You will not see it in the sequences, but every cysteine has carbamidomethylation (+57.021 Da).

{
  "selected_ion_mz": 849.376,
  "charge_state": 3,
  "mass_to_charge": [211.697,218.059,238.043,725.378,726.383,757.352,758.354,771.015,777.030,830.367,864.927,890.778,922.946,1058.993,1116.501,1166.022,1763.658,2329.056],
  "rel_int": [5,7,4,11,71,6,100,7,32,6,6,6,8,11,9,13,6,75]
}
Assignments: no ion series assigned
Plausible peptides: no peptide assigned
Precursor neutral mass: 2545.106 Da

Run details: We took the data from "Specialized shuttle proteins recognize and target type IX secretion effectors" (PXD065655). Organism: Flavobacterium johnsoniae. Recorded for this sample: strain: CJ1827 (streptomycin-resistant derivative of ATCC 17061); material: cell lysate; medium: Casitone Yeast Extract (CYE); extract: anti-GFP co-immunoprecipitation after DSSO cross-linking. The peptides result from digestion with trypsin. MS instrument: Q Exactive Plus. Note that fragments of known charge are reported as if singly charged.